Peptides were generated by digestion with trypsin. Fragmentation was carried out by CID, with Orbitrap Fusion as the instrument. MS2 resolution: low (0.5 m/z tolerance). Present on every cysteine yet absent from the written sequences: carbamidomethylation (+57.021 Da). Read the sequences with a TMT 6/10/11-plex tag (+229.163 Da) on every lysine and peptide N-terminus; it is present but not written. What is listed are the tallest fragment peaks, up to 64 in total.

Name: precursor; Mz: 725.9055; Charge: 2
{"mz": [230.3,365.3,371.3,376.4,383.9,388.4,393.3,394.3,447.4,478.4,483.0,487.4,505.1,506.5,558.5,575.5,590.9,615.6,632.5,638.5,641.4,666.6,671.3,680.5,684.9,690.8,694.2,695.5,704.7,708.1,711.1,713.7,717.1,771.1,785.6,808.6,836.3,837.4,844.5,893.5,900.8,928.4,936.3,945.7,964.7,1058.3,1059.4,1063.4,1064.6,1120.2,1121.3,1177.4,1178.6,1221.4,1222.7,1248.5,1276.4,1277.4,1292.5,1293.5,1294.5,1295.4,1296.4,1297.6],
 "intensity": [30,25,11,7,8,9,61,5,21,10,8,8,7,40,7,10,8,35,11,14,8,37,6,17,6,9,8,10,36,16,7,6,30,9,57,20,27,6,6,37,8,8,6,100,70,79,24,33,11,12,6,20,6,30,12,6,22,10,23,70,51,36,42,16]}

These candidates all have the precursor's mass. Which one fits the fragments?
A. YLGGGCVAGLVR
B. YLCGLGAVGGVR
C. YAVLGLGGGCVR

Candidate B: YLCGLGAVGGVR.

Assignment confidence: 99%
Fragment matches: 365.3 = a1 | 371.3 = y4-NH3 | 388.4 = y4 | 393.3 = b1 | 394.3 = b1+i | 478.4 = a2 | 487.4 = y5 | 506.5 = b2 | 558.5 = y6 | 615.6 = y7 | 638.5 = a3 | 666.6 = b3 | 695.5 = a4 | 717.1 = p-H2O²⁺ | 785.6 = y9 | 808.6 = a5 | 836.3 = b5 | 837.4 = b5+i | 893.5 = b6 | 945.7 = y10 | 964.7 = b7